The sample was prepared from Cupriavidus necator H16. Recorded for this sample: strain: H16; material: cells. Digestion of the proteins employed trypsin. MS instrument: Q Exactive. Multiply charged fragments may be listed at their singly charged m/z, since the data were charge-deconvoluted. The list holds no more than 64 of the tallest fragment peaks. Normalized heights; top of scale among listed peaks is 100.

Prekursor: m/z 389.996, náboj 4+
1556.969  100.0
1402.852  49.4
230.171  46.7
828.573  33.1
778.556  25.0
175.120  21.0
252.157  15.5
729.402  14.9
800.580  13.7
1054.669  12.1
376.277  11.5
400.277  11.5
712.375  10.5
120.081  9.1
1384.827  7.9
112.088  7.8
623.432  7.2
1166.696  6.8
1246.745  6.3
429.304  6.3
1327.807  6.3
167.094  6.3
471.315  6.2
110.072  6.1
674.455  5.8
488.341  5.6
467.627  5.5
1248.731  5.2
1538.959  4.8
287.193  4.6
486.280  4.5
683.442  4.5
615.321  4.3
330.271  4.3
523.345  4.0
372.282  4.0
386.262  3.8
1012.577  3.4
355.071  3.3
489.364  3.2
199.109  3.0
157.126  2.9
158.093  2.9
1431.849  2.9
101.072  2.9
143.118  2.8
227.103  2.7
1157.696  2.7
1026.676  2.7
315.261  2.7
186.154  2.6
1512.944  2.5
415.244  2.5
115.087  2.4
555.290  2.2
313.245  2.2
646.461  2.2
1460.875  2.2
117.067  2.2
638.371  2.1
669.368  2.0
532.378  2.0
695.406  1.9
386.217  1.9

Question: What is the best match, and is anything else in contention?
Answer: {"(+229.16)-GLAK(+229.16)PEATRR": "99%"}

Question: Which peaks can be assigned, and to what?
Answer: 112.088 -> Imm-R-NH3, 158.093 -> y1-NH3, 175.120 -> y1, 230.171 -> cleaved tag, 252.157 -> y4++, 287.193 -> b1, 372.282 -> a2, 400.277 -> b2, 415.244 -> y3-NH3, 471.315 -> b3, 486.280 -> y4-NH3, 555.290 -> int(PEATR), 615.321 -> y5-NH3, 712.375 -> y6-NH3, 729.402 -> y6, 800.580 -> a4, 828.573 -> b4, 1026.676 -> a6, 1054.669 -> b6, 1157.696 -> y8, 1556.969 -> precursor

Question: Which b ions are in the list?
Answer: b1, b2, b3, b4 and b6.

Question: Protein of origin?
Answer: UDP-N-acetylglucosamine--N-acetylmuramyl-(pentapeptide) pyrophosphoryl-undecaprenol N-acetylglucosamine transferase (murG, Q0K6M4), residues 336 to 345.